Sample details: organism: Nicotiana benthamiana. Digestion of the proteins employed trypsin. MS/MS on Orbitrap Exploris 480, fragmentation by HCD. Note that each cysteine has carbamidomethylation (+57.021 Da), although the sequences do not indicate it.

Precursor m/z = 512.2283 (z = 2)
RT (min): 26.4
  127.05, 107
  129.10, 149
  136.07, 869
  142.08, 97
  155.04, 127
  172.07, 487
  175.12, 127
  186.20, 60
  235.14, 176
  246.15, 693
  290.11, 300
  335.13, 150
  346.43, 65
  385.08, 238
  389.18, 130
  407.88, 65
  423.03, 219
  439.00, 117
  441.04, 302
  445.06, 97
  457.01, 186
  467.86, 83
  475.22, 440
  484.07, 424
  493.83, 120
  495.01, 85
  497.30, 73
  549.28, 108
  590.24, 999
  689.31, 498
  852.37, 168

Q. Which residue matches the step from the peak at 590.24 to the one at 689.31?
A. The distance between the peaks is 99.07, which fits the residue mass of valine (V), 99.07.

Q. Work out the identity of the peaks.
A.
136.07,Y immonium
155.04,b2-NH3+
172.07,b2+
175.12,y1+
246.15,y2+
335.13,b3+
475.22,y5+
590.24,y6+
689.31,y7+
852.37,y8+

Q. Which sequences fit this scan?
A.
* GNYVDGGDAR (very strong, 99%)

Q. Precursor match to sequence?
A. The deviation from the calculated m/z of 512.2281 is +0.3 ppm.

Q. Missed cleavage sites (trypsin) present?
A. Zero missed sites.

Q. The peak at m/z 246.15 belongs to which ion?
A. mz=246.15; ion=y2+; description=the last 2 residues (AR), charge 1+